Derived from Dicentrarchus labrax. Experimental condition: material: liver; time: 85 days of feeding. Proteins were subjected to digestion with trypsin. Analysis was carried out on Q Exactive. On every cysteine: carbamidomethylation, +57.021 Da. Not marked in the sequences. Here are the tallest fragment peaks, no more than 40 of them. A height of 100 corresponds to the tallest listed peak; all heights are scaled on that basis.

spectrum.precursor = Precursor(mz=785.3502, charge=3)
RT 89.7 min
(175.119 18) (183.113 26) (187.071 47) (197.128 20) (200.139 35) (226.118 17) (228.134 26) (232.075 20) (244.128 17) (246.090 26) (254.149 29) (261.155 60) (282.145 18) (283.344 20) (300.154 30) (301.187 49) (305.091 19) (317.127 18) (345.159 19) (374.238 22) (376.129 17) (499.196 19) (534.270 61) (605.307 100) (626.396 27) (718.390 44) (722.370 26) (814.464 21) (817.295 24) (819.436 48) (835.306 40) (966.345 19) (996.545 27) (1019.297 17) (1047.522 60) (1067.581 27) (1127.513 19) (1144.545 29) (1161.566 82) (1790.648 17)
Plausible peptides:
#1 EGICGSCAMNINGGNTLACLNK 99%
Molecular formula: C92H156N30O34S4
Monoisotopic mass: 2353.0283 Da
Precursor mass error: +0.2 ppm
Bond coverage: 12 of 21
Neutral mass: 2353.029 Da
Order taken from the database: E1-G2, C4-A8, N10-I11, G13-N15, N21-K22
Fragment matches:
187.071: b2
200.139: NI-CO internal
228.134: NI internal
232.075: CA internal
244.128: y2-NH3
246.090: MN internal
261.155: y2
282.145: b3-H2O
300.154: b3
305.091: CGS internal
317.127: AMN internal
345.159: LAC internal
374.238: y3
376.129: GSCA internal
499.196: b5-H2O
534.270: y4
605.307: y5
718.390: y6
817.295: b8-H2O
819.436: y7
835.306: b8
966.345: b9
1047.522: y10
1144.545: y11-NH3
1161.566: y11